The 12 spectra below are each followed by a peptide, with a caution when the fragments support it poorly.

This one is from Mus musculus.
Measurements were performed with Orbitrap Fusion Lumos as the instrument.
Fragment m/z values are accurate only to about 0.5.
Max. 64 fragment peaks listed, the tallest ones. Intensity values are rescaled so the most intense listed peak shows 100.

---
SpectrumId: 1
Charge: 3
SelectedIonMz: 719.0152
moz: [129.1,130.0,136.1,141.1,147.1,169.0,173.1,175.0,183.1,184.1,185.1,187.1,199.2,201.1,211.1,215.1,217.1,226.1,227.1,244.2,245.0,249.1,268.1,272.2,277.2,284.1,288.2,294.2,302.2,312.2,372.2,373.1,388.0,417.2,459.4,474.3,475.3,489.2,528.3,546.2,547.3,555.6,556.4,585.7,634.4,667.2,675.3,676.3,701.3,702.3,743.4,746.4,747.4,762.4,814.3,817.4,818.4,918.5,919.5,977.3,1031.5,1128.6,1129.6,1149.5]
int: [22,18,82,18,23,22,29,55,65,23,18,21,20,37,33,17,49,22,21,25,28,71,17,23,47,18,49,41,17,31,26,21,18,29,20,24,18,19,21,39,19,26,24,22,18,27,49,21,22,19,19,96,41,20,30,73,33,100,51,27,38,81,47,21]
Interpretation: YLLSQSS[Phospho]PAPLTAAEEELR (prob. 50%); YLLS[Phospho]QSSPAPLTAAEEELR (prob. 35%); YLLSQS[Phospho]SPAPLTAAEEELR (prob. 15%)
These differ only in where the modification sits.
Source protein: Twinfilin-1 (Twf1, Q91YR1)
Peaks accounted for, taking the likeliest candidate: 175.0 -> y1, 288.2 -> y2, 417.2 -> y3, 546.2 -> y4, 675.3 -> y5, 746.4 -> y6, 817.4 -> y7, 918.5 -> y8, 1031.5 -> y9, 1128.6 -> y10, 277.2 -> b2, 528.3 -> y4-18, 372.2 -> b3-18, 249.1 -> a2, 136.1 -> Imm-Y, 547.3 -> y4 13C, 676.3 -> y5 13C, 747.4 -> y6 13C, 818.4 -> y7 13C, 919.5 -> y8 13C, 1129.6 -> y10 13C

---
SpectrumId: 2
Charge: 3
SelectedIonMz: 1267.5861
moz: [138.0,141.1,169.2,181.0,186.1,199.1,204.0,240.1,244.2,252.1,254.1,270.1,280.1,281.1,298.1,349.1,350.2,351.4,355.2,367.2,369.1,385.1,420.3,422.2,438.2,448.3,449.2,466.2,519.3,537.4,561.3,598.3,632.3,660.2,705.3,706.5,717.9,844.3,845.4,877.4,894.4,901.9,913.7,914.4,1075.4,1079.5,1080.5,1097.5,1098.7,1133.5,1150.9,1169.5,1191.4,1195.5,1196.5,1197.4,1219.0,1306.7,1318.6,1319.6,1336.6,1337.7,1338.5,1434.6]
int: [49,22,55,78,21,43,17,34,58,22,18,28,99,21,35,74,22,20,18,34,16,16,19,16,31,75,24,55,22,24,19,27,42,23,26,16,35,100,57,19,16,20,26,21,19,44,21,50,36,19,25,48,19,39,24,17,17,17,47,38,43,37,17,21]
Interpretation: no reliable match

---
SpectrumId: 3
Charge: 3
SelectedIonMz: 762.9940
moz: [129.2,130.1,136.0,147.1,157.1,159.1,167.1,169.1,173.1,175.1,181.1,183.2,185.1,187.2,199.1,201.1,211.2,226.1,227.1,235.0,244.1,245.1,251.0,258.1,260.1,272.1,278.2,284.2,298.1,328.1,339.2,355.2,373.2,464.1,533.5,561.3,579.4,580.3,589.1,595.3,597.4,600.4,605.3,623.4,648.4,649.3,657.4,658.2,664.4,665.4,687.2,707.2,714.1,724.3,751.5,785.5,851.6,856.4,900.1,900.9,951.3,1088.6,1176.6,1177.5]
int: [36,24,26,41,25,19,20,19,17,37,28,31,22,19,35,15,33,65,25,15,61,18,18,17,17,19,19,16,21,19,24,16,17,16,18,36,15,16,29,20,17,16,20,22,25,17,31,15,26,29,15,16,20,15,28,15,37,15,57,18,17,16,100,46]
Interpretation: ENFPSISTHPQSAS[Phospho]YPSSDR (prob. 65%); ENFPSISTHPQS[Phospho]ASYPSSDR (prob. 30%)
These differ only in where the modification sits.
Source protein: Phosphatidate phosphatase LPIN1 (Lpin1, Q91ZP3)
Peaks accounted for, taking the likeliest candidate: 175.1 -> y1, 464.1 -> y4, 561.3 -> y5, 724.3 -> y6, 244.1 -> b2, 157.1 -> y1-18, 951.3 -> y9-98, 657.4 -> y12-98^2+, 751.5 -> y14-98^2+, 851.6 -> y16-98^2+, 226.1 -> b2-18, 373.2 -> b3-18, 589.1 -> y10^2+ or y11-98^2+, 900.1 -> y17-98^2+ or y16^2+, 136.0 -> Imm-Y

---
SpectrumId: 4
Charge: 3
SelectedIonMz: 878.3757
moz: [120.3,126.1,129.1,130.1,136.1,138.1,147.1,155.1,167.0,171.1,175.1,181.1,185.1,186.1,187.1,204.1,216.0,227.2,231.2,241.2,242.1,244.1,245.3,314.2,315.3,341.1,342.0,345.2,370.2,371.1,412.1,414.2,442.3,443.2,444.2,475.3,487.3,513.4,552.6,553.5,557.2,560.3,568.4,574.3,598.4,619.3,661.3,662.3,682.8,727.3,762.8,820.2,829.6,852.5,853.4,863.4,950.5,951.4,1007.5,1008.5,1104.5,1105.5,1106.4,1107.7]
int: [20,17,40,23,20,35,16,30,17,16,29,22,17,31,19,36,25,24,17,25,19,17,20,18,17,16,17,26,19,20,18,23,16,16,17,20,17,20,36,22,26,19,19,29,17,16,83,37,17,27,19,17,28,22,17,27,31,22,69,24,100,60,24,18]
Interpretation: unknown

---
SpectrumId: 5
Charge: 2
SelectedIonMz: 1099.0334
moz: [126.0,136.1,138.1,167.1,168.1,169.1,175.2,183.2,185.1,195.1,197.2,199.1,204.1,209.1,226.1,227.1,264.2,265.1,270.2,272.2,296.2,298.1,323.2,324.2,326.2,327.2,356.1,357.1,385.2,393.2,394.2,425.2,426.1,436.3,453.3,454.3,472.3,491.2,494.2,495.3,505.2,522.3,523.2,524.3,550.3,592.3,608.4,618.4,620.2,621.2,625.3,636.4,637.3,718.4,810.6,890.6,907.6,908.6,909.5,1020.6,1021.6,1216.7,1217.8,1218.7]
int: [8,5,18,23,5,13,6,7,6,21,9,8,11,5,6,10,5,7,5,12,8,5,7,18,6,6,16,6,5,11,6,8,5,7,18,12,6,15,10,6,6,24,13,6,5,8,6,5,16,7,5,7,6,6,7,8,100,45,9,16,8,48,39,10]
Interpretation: [Gln->pyro-Glu]-QSYPS[Phospho]PEEPVLPPQLSLPR (prob. 80%); [Gln->pyro-Glu]-QSY[Phospho]PSPEEPVLPPQLSLPR (prob. 10%); [Gln->pyro-Glu]-QS[Phospho]YPSPEEPVLPPQLSLPR (prob. 10%)
These differ only in where the modification sits.
Source protein: KN motif and ankyrin repeat domain-containing protein 4 (Kank4, Q6P9J5)
Peaks accounted for, taking the likeliest candidate: 175.2 -> y1, 272.2 -> y2, 385.2 -> y3, 472.3 -> y4, 810.6 -> y7, 907.6 -> y8, 1020.6 -> y9, 1216.7 -> y11, 199.1 -> b2, 890.6 -> y8-17, 625.3 -> b6-98, 136.1 -> Imm-Y, 908.6 -> y8 13C, 1021.6 -> y9 13C, 1217.8 -> y11 13C

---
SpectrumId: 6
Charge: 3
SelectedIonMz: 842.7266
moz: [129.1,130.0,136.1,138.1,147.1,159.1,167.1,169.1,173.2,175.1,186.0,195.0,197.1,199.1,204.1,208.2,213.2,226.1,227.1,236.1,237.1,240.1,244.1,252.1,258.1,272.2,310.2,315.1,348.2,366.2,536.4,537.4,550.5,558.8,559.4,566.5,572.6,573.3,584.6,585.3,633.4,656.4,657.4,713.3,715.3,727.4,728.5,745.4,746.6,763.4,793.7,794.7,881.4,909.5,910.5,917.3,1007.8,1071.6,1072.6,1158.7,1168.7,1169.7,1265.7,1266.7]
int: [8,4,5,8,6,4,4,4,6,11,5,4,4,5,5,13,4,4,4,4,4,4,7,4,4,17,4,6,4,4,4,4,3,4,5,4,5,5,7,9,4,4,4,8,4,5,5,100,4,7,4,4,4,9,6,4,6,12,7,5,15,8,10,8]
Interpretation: unknown

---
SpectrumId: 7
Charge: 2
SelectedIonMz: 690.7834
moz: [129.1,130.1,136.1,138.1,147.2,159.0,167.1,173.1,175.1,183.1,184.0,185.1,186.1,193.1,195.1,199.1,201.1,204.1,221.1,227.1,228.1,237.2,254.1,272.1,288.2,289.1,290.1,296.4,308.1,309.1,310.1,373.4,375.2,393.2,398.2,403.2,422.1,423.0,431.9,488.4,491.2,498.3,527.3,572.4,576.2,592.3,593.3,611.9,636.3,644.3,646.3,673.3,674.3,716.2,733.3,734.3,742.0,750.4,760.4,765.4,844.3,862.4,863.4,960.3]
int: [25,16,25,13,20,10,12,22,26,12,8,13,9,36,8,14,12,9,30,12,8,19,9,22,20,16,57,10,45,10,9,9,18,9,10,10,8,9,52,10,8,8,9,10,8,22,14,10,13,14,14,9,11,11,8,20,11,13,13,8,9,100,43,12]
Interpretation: none found

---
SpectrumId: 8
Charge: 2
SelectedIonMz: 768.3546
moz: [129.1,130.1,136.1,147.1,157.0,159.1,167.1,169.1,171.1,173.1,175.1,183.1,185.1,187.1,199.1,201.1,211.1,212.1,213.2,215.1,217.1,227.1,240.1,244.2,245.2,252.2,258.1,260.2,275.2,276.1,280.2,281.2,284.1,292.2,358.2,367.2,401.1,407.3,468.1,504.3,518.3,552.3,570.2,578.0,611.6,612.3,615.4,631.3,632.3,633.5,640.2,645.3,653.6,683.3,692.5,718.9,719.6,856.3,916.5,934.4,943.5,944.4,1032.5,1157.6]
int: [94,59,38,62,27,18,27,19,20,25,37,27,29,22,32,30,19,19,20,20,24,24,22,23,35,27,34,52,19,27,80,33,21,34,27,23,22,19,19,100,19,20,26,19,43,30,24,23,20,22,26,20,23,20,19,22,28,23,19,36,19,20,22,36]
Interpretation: KYS[Phospho]DTDIEPFLK (prob. 70%); KYSDT[Phospho]DIEPFLK (prob. 30%)
These differ only in where the modification sits.
Source protein: Cytoskeleton-associated protein 5 (Ckap5, A2AGT5)
Peaks accounted for, taking the likeliest candidate: 147.1 -> y1, 260.2 -> y2, 407.3 -> y3, 504.3 -> y4, 633.5 -> y5, 292.2 -> b2, 1032.5 -> b8, 129.1 -> y1-18, 615.4 -> y5-18, 275.2 -> b2-17, 934.4 -> b8-98, 719.6 -> precursor-98^2+, 136.1 -> Imm-Y

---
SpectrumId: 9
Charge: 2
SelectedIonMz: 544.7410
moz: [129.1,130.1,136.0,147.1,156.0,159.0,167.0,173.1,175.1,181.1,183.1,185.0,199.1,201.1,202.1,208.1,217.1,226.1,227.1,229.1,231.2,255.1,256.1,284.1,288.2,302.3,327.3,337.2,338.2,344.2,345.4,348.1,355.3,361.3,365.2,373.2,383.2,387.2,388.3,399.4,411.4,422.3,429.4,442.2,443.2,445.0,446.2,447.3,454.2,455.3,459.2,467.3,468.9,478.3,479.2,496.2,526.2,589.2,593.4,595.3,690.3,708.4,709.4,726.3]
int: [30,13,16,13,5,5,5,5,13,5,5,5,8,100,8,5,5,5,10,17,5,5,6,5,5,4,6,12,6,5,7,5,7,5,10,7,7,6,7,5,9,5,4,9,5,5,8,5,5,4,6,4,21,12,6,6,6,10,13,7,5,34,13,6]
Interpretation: no confident match

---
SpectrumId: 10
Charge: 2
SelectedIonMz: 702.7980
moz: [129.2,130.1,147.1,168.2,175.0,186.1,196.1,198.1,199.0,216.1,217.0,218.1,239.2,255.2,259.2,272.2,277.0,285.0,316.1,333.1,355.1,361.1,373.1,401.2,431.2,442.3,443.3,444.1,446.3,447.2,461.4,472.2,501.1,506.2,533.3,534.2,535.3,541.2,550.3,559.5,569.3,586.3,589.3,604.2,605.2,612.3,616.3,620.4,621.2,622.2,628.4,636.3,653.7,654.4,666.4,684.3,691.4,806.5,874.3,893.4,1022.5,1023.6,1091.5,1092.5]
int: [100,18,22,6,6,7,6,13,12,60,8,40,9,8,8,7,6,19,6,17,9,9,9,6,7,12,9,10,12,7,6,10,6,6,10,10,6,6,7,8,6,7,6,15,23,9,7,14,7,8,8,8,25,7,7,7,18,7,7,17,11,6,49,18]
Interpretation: SKS[Phospho]ESDASSLDAK (prob. 98%)
Bonds covered: 11 of 12
Source protein: Ankyrin-2 (Ank2, Q8C8R3)
Peaks accounted for: 147.1 -> y1, 218.1 -> y2, 333.1 -> y3, 446.3 -> y4, 533.3 -> y5, 620.4 -> y6, 691.4 -> y7, 806.5 -> y8, 893.4 -> y9, 1022.5 -> y10, 216.1 -> b2, 129.2 -> y1-18, 316.1 -> y3-17, 1091.5 -> y11-98, 198.1 -> b2-18, 285.0 -> b3-98, 501.1 -> b5-98, 616.3 -> b6-98, 431.2 -> b9-98^2+, 355.1 -> a3, 653.7 -> precursor-98^2+, 621.2 -> y6 13C, 1023.6 -> y10 13C, 1092.5 -> y11-98 13C

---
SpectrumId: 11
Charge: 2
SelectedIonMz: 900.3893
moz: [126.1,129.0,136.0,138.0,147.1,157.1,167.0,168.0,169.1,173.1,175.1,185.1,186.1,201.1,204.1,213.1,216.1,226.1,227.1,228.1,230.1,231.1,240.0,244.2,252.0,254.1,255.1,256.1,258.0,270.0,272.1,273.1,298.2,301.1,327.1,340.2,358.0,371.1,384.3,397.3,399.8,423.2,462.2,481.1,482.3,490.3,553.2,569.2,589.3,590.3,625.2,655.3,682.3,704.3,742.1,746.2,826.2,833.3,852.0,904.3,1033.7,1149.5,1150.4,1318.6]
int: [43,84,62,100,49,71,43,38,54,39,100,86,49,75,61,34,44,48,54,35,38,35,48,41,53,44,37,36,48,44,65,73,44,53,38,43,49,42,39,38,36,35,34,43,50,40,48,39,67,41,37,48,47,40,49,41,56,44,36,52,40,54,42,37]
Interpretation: LAAQES[Phospho]SEAEDVTVDR (prob. 60%); LAAQESS[Phospho]EAEDVTVDR (prob. 35%)
These differ only in where the modification sits.
Source protein: WASH complex subunit 2 (Washc2, Q6PGL7)
Peaks accounted for, taking the likeliest candidate: 175.1 -> y1, 490.3 -> y4, 589.3 -> y5, 704.3 -> y6, 833.3 -> y7, 904.3 -> y8, 185.1 -> b2, 384.3 -> b4, 1318.6 -> y12-98, 157.1 -> a2 or y1-18

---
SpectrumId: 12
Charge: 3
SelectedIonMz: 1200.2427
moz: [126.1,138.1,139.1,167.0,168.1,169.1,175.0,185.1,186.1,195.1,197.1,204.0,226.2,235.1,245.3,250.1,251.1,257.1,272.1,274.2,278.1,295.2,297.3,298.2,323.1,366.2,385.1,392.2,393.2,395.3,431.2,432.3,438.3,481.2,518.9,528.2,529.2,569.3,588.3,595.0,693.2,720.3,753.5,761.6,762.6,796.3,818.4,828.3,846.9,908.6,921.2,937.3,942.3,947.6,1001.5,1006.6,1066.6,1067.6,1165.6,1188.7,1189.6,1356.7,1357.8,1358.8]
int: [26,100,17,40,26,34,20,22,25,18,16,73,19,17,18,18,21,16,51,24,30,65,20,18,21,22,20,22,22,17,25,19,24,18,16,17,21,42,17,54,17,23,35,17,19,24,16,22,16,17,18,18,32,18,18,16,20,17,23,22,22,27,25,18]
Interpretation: none found